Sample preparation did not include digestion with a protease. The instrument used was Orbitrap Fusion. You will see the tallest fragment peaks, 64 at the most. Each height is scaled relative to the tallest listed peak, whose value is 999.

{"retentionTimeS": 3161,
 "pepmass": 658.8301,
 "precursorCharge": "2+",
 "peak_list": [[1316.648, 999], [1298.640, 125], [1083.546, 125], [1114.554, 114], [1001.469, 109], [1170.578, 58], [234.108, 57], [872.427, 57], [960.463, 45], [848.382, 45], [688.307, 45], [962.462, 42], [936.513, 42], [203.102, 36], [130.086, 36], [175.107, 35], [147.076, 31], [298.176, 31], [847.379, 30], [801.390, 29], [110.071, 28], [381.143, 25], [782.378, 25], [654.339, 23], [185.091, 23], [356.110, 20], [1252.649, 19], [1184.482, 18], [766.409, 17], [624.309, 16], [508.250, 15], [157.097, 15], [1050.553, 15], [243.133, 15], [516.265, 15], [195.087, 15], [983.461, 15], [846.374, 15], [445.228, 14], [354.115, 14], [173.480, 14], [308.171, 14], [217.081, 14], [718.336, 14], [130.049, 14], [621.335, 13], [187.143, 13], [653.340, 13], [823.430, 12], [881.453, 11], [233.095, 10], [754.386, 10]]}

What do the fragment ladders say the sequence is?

The precursor has m/z 658.8301 and charge 2+, which gives a neutral mass of 1315.646 Da.

From the C-terminus, the y series, with water plus one proton (19.018) as its origin:
y1 147.076: +128.058 = Q
y2 234.108: +87.032 = S
y3 381.143: +147.035 = M(+15.99)
y? 688.307: +307.164 = a stretch of undetermined residues
y? 801.390: +113.083 = L/I
y? 872.427: +71.037 = A
y? 1001.469: +129.042 = E
y? 1114.554: +113.085 = L/I
What remains between the final y ion and the whole peptide (MH+)? 202.10 = possibly T + T

The b series goes from the N-terminus, and its starting value is a proton (1.007):
b2 203.102: +202.095 = a gap that could be A + M, or C + V, or T + T
b4 445.228: +242.126 = a gap that could be E + L/I, or K + N
b5 516.265: +71.037 = A
b7 766.409: +250.144 = a gap that could be H + L/I
b8 823.430: +57.021 = G
b9 936.513: +113.083 = L/I
b10 1083.546: +147.033 = M(+15.99)
b11 1170.578: +87.032 = S
Taking water and the last b ion from MH+ leaves 128.06 = Q

Given the precursor mass, the b ion at 766.409 and the y ion at 688.307 break bonds that are 137.06 apart: H

The steps fix [gap 202.095]LEALHGLM[Oxidation]SQ, where a mass stands for residues that they leave open. L stands for leucine or isoleucine, which have the same mass.

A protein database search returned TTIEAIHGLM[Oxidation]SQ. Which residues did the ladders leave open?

202.095: TT, 202.095 by calculation
Peptide mass: 1315.644 Da (calculated).

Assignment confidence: confident, 99%
Marked peaks: 110.071: imm(H), 130.049: y1-NH3, 147.076: y1, 175.107: a2, 185.091: b2-H2O, 203.102: b2, 217.081: y2-NH3, 234.108: y2, 298.176: b3-H2O, 308.171: IHG internal, 381.143: y3, 445.228: b4, 516.265: b5, 624.309: y6-CH4SO, 688.307: y6, 766.409: b7, 801.390: y7, 823.430: b8, 872.427: y8, 936.513: b9, 983.461: y9-H2O, 1001.469: y9, 1050.553: y10-CH4SO, 1083.546: b10, 1114.554: y10, 1170.578: b11, 1316.648: parent